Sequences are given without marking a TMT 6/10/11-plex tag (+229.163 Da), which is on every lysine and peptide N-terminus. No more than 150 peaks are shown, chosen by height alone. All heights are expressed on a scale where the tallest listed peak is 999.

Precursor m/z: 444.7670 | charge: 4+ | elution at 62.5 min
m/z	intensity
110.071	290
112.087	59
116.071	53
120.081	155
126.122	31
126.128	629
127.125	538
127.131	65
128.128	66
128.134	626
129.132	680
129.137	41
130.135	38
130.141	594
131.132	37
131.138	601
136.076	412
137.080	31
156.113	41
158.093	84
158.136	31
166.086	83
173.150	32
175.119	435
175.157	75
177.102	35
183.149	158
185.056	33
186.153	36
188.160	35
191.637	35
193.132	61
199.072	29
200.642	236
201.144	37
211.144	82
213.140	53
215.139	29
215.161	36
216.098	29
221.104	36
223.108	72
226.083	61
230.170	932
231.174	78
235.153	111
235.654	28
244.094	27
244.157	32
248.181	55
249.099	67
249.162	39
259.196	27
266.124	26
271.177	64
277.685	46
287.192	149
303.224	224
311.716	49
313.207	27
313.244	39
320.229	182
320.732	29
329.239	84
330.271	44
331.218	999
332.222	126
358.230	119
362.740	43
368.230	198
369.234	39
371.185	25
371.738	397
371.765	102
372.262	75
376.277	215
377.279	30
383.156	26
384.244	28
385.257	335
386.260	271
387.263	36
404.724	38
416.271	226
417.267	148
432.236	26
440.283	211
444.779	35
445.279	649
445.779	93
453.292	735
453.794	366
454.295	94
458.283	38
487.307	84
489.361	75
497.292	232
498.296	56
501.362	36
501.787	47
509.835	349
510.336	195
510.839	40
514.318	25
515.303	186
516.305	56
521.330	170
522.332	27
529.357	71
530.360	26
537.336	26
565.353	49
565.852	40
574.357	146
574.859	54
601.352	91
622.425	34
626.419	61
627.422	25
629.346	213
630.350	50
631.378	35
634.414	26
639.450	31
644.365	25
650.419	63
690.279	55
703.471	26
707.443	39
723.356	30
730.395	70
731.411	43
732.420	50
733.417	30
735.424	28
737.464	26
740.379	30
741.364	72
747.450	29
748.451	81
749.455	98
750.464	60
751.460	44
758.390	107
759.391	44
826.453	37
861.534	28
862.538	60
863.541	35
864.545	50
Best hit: TPSNELYKPLR
Confidence: almost certain
Mods: only the fixed ones
Molecular formula: C75[13C]8H136N18[15N]2O22
Calculated monoisotopic mass: 1775.0347 Da
Mass error: +2.3 ppm
Bond coverage: 8 of 10
Taxon: Homo sapiens
Order not fixed by the main ion series: P2-S3, P9-L10
Peaks accounted for: 175.119 y1, 385.257 y3, 193.132 y3^2, 371.765 y4^2, 453.292 y5^2, 509.835 y6^2, 574.357 y7^2, 631.378 y8^2, 331.218 b1, 515.303 b3, 629.346 b4, 758.390 b5, 158.093 y1-NH3, 271.177 y2-NH3, 368.230 y3-NH3, 565.353 y7-H2O^2, 497.292 b3-H2O, 740.379 b5-H2O, 741.364 b5-NH3, 303.224 a1, 487.307 a3, 601.352 a4, 730.395 a5, 183.149 internal PL-CO, 211.144 internal PL, 216.098 internal NE-CO, 226.083 internal NE-H2O, 244.094 internal NE, 521.330 internal YK, 634.414 internal LYK, 112.087 immonium R-NH3, 136.076 immonium Y, 230.170 whole tag, 126.122 tag reporter, 126.128 tag reporter, 127.125 tag reporter, 127.131 tag reporter, 128.128 tag reporter, 128.134 tag reporter, 129.132 tag reporter, 129.137 tag reporter, 130.135 tag reporter, 130.141 tag reporter, 131.132 tag reporter, 131.138 tag reporter, 137.080 immonium Y M+1, 231.174 whole tag M+1, 332.222 b1 M+1, 369.234 y3-NH3 M+1, 453.794 y5^2 M+1, 454.295 y5^2 M+2, 498.296 b3-H2O M+1, 510.336 y6^2 M+1, 510.839 y6^2 M+2, 516.305 b3 M+1, 522.332 internal YK M+1, 565.852 y7-H2O^2 M+1, 574.859 y7^2 M+1, 630.350 b4 M+1, 759.391 b5 M+1

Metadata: Organism(s): Homo sapiens. The protease here was trypsin. Instrument: LTQ Orbitrap; fragmentation: HCD.